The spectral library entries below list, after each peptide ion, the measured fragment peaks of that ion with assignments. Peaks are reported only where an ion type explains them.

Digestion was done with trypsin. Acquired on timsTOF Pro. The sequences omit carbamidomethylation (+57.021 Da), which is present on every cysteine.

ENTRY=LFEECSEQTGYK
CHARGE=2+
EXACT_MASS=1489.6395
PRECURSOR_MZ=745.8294
# m/z	相対強度	帰属
261.16	0.145	b2
310.17	0.360	y2
468.25	0.354	y4
519.24	0.534	b4
551.23	0.176	y9^2
578.29	0.211	y5-18
596.32	0.268	y5
680.27	0.129	y11-18^2
689.29	0.319	y11^2
725.34	0.272	y6
738.31	0.151	a6
766.32	0.153	b6
812.38	0.802	y7
955.38	0.198	y8-17
972.42	0.303	y8
1101.45	1.000	y9
1212.49	0.311	y10-18
1230.49	0.887	y10
1231.50	0.977	y10 isotope
Posterior probability: 0.99

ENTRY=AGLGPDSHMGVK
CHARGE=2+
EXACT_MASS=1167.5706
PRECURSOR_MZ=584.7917
# m/z	相対強度	帰属
303.20	0.041	y3
387.19	0.064	y7^2
434.24	0.323	y4
471.17	0.049	internal-DSHM
512.25	0.139	y10-17^2
520.76	0.047	y10^2
571.30	0.170	y5
658.33	0.401	y6
717.33	0.068	b8-18
755.34	0.119	y7-18
773.36	0.354	y7
870.41	0.965	y8
927.43	1.000	y9
Posterior probability: 0.99

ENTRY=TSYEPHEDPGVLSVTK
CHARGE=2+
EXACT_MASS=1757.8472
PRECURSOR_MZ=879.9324
# m/z	相対強度	帰属
352.15	0.010	b3
481.19	0.023	b4
547.34	0.013	y5
697.82	0.016	b13-18^2
785.89	0.010	y14^2
786.39	0.019	y14^2 isotope
800.49	0.085	y8
844.36	0.017	b7
915.50	0.018	y9
959.38	0.022	b8
1044.55	0.011	y10
1278.67	0.192	y12
1407.71	0.049	y13
1657.80	0.021	y15
1758.85	1.000	prec
Posterior probability: 0.99